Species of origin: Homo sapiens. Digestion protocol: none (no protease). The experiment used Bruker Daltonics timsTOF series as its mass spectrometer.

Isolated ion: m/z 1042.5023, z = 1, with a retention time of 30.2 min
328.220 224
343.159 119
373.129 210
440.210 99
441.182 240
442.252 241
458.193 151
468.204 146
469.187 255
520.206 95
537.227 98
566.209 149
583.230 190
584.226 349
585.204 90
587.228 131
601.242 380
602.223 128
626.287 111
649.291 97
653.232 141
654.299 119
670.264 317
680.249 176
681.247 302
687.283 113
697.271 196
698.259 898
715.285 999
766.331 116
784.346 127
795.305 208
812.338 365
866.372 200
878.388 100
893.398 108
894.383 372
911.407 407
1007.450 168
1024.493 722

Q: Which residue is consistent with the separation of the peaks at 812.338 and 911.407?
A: The spacing comes out at 99.069. That corresponds to valine (V), residue mass 99.068.

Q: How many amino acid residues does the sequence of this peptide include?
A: The peptide is 9 residues long.

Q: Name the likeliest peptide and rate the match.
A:
  QEDLDNPVL (99%)

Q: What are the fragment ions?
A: 328.220: y3 +PVL, 373.129: b3 +QED, 601.242: b5 +LD, 715.285: b6 +N, 812.338: b7 +P, 911.407: b8 +V, 468.204: b4-H2O, 469.187: b4-NH3, 583.230: b5-H2O, 697.271: b6-H2O, 698.259: b6-NH3, 795.305: b7-NH3, 893.398: b8-H2O, 894.383: b8-NH3, 687.283: a6, 784.346: a7, 1024.493: precursor-H2O, 343.159: int. LDN, 440.210: int. LDNP

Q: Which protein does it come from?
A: Ankyrin repeat and KH domain-containing protein 1 (ANKHD1, Q8IWZ3), residues 110 to 118.

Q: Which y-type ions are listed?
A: y3.

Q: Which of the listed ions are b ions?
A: b3, b5, b6, b7 and b8.